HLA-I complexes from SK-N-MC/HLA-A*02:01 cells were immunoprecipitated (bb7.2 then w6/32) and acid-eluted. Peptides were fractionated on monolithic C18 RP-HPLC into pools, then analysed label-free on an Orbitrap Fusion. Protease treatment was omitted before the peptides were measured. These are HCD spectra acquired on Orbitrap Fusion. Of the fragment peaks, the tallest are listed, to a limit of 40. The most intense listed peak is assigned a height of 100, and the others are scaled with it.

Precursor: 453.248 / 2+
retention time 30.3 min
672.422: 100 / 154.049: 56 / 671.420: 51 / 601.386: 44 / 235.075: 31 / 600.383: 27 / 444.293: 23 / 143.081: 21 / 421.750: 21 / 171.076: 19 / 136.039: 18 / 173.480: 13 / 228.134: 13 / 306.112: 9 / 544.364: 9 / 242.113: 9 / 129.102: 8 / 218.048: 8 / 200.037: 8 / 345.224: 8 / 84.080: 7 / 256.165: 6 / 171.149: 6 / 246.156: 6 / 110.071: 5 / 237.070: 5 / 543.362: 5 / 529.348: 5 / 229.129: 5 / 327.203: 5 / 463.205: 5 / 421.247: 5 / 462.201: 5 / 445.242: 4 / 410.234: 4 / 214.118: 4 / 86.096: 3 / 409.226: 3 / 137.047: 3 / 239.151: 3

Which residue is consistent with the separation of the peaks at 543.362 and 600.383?
Delta = 57.021; match: glycine (G) (residue mass 57.021).

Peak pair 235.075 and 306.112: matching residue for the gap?
The residue matching the gap of 71.037 is alanine (A), residue mass 71.037.

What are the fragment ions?
y2 +RA (246.156) | y3 +V (345.224) | y4 +V (444.293) | y5 +V (543.362) | y6 +G (600.383) | y7 +A (671.420) | b2 +SM[Oxidation] (235.075) | b3 +A (306.112) | b5 +GV (462.201) | y2-NH3 (229.129) | b2-CH4SO (171.076) | b3-CH4SO (242.113) | prec-CH4SO^2 (421.247) | int AGV (228.134) | int GVV (256.165) | int AGVV (327.203)

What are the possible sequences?
SM[Oxidation]AGVVVRA (confidence 99%)